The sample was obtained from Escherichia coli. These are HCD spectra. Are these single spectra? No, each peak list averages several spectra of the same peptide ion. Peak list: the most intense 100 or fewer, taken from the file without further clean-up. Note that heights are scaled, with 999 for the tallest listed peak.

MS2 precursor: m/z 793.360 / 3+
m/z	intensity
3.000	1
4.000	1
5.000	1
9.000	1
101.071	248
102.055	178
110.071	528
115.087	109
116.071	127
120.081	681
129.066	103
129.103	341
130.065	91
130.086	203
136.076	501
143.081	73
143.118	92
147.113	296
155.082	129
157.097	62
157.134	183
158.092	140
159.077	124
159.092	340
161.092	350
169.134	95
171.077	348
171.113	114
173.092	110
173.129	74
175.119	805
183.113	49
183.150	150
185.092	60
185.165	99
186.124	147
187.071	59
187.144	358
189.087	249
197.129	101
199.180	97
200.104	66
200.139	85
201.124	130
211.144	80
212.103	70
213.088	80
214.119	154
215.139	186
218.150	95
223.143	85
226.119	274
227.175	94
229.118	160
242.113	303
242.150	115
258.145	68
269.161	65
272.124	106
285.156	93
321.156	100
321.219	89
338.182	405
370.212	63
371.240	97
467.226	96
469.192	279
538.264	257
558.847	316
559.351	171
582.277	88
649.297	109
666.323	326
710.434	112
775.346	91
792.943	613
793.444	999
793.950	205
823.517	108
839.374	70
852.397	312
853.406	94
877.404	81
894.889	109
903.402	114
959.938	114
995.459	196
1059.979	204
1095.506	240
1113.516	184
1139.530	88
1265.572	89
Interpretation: TSAEALQQAIDDNFWQAEYR plus a sodium ion in place of a proton (+21.982 Da), site not determined (prob. 99%)
Peak assignments: y1+ (175.119), immonium F (120.081), immonium Y (136.076), y2+ (338.182), a2+ (161.092), b2-H2O+ (171.077), immonium W (159.092), y5+ (666.323), y6+ (852.397), b3-H2O+ (242.113), y4+ (538.264), b2+ (189.087), immonium Q (101.071), y18++ (1095.506), y17++ (1059.979), y16++ (995.459), y8+ (1113.516), immonium E (102.055), int(ID) (229.118), y1-NH3+ (158.092), int(ID-CO) (201.124), int(SA) (159.077), int(LQ) (242.150), y14++ (903.402), y15++ (959.938), y5-NH3+ (649.297), y14-NH3++ (894.889), int(AEA) (272.124), y2-NH3+ (321.156), y3+ (467.226), y6+ iso1 (853.406), y12++ (775.346), b12+ (1265.572), y13++ (839.374), int(QA) (200.104), int(LQQ) (370.212)